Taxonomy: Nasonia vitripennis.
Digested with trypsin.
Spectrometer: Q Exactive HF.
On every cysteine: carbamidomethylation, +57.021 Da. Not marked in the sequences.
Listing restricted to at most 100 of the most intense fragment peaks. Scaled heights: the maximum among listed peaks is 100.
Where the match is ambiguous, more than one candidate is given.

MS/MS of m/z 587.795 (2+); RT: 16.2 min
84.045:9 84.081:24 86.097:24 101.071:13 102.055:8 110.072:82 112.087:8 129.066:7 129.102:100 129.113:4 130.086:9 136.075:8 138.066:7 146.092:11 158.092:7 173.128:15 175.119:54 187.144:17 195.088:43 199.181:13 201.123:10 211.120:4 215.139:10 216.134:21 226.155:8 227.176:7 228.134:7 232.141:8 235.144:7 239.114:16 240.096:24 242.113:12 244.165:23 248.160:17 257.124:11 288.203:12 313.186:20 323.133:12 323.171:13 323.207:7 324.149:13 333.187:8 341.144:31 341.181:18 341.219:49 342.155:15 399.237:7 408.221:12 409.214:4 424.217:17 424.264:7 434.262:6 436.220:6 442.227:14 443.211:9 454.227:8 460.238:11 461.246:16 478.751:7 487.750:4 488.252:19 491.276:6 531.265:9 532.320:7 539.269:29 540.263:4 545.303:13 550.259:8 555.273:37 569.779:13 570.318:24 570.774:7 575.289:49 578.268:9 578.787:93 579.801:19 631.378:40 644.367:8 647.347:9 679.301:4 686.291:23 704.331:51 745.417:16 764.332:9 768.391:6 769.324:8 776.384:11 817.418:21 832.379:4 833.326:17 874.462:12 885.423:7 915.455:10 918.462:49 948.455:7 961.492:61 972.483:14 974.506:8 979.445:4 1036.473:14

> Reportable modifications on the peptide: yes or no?
No, there is none to report.

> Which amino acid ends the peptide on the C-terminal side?
Arginine, i.e. R.

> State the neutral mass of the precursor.
Neutral mass = 2 × (m/z − 1.00728) = 1173.575 Da.

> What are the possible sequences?
QQTLENGATGR
How sure: firm

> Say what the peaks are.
[(175.119, "y1"), (232.141, "y2"), (333.187, "y3"), (461.246, "y5"), (575.289, "y6"), (704.331, "y7"), (817.418, "y8"), (409.214, "y8++"), (918.462, "y9"), (257.124, "b2"), (158.092, "y1-NH3"), (239.114, "b2-H2O"), (240.096, "b2-NH3"), (341.144, "b3-NH3"), (454.227, "b4-NH3"), (101.071, "a1"), (578.787, "prec-H2O++"), (84.045, "immonium E-H2O"), (86.097, "immonium L/I"), (102.055, "immonium E"), (112.087, "immonium R-NH3"), (129.113, "immonium R")]
Probably co-isolated: HGFTQDM[Oxidation]PPK/2 at m/z 587.27, with b2 195.088, y2 244.165, y3 341.219, b3 342.155, y4 488.252, b6 686.291, b7 833.326, y9 1036.473